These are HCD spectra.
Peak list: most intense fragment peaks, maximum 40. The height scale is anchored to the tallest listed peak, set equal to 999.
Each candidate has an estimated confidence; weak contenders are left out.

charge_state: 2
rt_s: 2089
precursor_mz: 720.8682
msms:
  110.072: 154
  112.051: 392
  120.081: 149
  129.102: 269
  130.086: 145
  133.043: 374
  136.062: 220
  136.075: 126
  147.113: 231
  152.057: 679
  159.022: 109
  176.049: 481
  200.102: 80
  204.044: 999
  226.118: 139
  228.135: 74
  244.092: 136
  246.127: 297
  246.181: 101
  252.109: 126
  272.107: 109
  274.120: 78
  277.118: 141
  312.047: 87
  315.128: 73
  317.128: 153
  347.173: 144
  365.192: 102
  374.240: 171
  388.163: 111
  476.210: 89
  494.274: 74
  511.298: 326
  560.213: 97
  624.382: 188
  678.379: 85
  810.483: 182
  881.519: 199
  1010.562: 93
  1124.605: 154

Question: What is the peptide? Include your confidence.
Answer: [+43.0058]-C[+57.0215]LNEASVLHNLK
P(correct): 99%

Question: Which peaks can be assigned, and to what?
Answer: 110.072 -> imm H, 129.102 -> y1-H2O, 130.086 -> y1-NH3, 133.043 -> imm C(cam), 147.113 -> y1, 176.049 -> a1, 204.044 -> b1, 228.135 -> int. LN, 244.092 -> int. NE, 252.109 -> int. HN, 315.128 -> int. NEA, 317.128 -> b2, 365.192 -> int. LHN, 374.240 -> y3, 494.274 -> y4-NH3, 511.298 -> y4, 560.213 -> b4, 624.382 -> y5, 810.483 -> y7, 881.519 -> y8, 1010.562 -> y9, 1124.605 -> y10

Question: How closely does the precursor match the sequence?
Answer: Calculated m/z: 720.8668; error: +1.9 ppm.